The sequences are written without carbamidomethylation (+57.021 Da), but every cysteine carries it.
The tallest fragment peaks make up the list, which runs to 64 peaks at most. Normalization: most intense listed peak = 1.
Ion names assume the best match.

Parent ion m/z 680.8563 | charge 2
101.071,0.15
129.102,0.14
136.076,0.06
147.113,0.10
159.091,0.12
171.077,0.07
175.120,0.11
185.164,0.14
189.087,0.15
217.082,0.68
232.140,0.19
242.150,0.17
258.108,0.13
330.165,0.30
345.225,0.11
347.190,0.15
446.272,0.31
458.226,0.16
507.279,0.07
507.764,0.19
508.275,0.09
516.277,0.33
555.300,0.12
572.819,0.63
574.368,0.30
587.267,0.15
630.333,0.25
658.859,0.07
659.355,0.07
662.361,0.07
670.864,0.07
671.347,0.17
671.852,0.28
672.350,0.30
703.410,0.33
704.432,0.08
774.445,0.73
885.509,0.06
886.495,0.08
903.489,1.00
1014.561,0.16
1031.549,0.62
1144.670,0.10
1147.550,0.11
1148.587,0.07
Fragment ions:
ion	m/z
y1	175.12
y2	232.14
y3	345.23
y4	446.27
y5	574.37
y6	703.41
y7	774.45
y8	903.49
y9	1031.55
y9²⁺	516.28
y10²⁺	572.82
y11²⁺	630.33
b2	217.08
b3	330.17
b4	458.23
b5	587.27
y9-NH3²⁺	507.76
a2	189.09
precursor-H2O²⁺	671.85
precursor-NH3²⁺	672.35
int. LQ	242.15
int. QE	258.11
immonium Q	101.07
Interpretation: TDLQEAEKTIGR
Certainty: very strong
Other possibilities: n/a
Molecular formula: C56H97N17O22 | Precursor mass error: -1.0 ppm | Explained intensity: 78% | From protein: Protein phosphatase 1 regulatory subunit 12A (PPP1R12A, O14974) | Location: 702-713 | Species: Homo sapiens | Neutral mass: 1359.698 Da | Stretches of unproven order: none

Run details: Species: Homo sapiens. Precursors were fragmented using HCD.